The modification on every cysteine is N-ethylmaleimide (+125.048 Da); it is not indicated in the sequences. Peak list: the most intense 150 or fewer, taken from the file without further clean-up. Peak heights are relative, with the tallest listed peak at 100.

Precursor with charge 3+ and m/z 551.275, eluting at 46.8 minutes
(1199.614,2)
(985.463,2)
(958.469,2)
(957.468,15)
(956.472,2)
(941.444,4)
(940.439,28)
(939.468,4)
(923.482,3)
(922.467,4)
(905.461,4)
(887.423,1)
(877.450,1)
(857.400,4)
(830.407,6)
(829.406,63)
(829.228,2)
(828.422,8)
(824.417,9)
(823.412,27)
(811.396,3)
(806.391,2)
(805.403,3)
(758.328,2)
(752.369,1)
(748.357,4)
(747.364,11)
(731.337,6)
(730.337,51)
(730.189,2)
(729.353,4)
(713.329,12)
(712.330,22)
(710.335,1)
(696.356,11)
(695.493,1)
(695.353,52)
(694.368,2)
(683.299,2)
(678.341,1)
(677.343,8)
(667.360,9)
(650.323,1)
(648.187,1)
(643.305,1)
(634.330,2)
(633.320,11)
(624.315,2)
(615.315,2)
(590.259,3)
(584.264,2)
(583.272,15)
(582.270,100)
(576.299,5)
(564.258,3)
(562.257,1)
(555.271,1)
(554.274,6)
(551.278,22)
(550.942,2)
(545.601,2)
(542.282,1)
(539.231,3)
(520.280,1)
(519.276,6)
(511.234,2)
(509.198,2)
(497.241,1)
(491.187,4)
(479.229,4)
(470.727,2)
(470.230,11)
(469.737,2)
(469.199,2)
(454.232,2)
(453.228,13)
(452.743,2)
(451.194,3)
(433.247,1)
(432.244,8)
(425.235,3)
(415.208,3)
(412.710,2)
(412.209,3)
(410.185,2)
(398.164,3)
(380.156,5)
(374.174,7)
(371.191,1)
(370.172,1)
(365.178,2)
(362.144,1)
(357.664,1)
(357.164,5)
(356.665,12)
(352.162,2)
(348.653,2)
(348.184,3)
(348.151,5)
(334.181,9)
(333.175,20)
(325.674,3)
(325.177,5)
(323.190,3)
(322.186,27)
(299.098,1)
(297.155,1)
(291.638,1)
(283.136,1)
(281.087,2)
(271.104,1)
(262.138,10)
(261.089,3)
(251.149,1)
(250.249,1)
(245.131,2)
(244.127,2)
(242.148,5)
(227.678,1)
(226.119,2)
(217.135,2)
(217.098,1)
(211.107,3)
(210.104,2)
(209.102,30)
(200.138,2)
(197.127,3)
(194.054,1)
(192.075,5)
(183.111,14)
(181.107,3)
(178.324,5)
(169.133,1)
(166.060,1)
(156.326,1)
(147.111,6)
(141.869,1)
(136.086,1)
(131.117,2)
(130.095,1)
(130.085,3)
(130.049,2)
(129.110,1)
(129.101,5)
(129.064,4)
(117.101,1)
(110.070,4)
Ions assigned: 147.111: y1+ | 262.138: y2+ | 333.175: y3+ | 432.244: y4+ | 519.276: y5+ | 576.299: y6+ | 633.320: y7+ | 730.337: y8+ | 829.406: y9+ | 415.208: y9++ | 957.468: y10+ | 479.229: y10++ | 209.102: b2+ | 322.186: b3+ | 453.228: b4+ | 582.270: b5+ | 291.638: b5++ | 695.353: b6+ | 348.184: b6++ | 823.412: b7+ | 412.209: b7++ | 922.467: b8+ | 129.101: y1-H2O+ | 130.085: y1-NH3+ | 244.127: y2-H2O+ | 615.315: y7-H2O+ | 712.330: y8-H2O+ | 356.665: y8-H2O++ | 811.396: y9-H2O+ | 940.439: y10-NH3+ | 470.230: y10-H2O++ | 564.258: b5-H2O+ | 677.343: b6-H2O+ | 805.403: b7-H2O+ | 806.391: b7-NH3+ | 905.461: b8-NH3+ | 452.743: b8-H2O++ | 181.107: a2+ | 425.235: a4+ | 554.274: a5+ | 667.360: a6+ | 545.601: p-NH3+++ | 551.278: p+++ | 217.135: internal LM-CO | 242.148: internal IQ | 245.131: internal LM | 251.149: internal HL | 261.089: internal ME | 299.098: internal N(-nh3)GGS | 371.191: internal EIQ | 374.174: internal LME | 511.234: internal HLME | 110.070: Imm-H | 210.104: b2+ isotope | 323.190: b3+ isotope | 334.181: y3+ isotope | 357.164: y8-H2O++ isotope | 357.664: y8-H2O++ 2nd isotope | 412.710: b7++ isotope | 433.247: y4+ isotope | 454.232: b4+ isotope | 520.280: y5+ isotope | 583.272: b5+ isotope | 678.341: b6-H2O+ isotope | 696.356: b6+ isotope | 713.329: y8-H2O+ isotope | 731.337: y8+ isotope | 824.417: b7+ isotope | 830.407: y9+ isotope | 941.444: y10-NH3+ isotope | 958.469: y10+ isotope
Putative IDs:
#1 AHLMEIQVN(-nh3)GGSVADK - 0.70
#2 anything else - 0.30
Measured neutral mass: 1650.803 Da

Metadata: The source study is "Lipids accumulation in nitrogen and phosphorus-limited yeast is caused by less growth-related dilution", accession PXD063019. The study's record names Yarrowia lipolytica and Rhodotorula toruloides. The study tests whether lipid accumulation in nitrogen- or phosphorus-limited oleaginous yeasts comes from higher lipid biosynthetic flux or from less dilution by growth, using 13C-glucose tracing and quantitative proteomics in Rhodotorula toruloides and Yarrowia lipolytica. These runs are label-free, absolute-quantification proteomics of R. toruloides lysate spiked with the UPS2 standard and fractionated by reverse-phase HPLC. Recorded for this sample: strain: IFO0880; material: cells; method: label-free data-dependent acquisition, Orbitrap Fusion Lumos. Cleavage enzyme: trypsin. The peptide ions were fragmented by HCD.